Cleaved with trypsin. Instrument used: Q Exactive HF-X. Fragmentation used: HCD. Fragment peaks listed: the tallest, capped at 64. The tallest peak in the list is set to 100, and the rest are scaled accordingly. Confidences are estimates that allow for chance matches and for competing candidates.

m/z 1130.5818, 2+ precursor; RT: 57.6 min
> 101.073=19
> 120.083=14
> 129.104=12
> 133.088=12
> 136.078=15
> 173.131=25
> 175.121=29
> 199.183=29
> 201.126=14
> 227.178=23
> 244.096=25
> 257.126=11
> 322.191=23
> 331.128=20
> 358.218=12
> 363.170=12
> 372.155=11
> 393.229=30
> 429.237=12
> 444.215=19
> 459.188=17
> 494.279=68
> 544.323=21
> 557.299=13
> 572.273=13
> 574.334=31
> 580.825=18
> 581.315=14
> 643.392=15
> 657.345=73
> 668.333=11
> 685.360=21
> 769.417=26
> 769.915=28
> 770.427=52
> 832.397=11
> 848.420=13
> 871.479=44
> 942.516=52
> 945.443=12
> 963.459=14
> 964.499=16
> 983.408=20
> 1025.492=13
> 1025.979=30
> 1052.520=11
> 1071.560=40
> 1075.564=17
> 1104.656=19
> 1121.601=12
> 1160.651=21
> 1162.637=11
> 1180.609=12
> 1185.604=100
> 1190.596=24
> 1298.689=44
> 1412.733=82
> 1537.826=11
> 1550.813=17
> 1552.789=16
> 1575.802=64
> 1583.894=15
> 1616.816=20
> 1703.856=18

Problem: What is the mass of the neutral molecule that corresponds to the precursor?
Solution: 2259.149 Da; that is (m/z − 1.00728) times 2.

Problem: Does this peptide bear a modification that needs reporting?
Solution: Nope.

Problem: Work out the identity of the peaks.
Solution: y10 at 1185.60, y5 at 657.35, y4 at 494.28, y6 at 770.43, y8 at 942.52, y7 at 871.48, y11 at 1298.69, y9 at 1071.56, y3 at 393.23, y1 at 175.12, a2 at 199.18, int(NE) at 244.10, int(LS-CO) at 173.13, b2 at 227.18, y2 at 322.19, imm Q at 101.07, b9 at 1075.56, imm Y at 136.08, int(LS) at 201.13, imm F at 120.08, b8-NH3 at 945.44, int(QQ) at 257.13

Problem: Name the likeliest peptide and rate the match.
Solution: LLSNQQYDLNEATLYTAFR (confidence 99%)

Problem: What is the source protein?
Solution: PadR family transcriptional regulator (C122C_0668, A0A9Q3XSP7, Leuconostoc gasicomitatum), residues 36 to 54.

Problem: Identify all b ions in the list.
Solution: b2 and b9.

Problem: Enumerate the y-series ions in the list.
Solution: y1, y2, y3, y4, y5, y6, y7, y8, y9, y10 and y11.

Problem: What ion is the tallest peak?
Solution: m/z 1185.604 is identified as y10, representing the last 10 residues (NEATLYTAFR), charge 1+.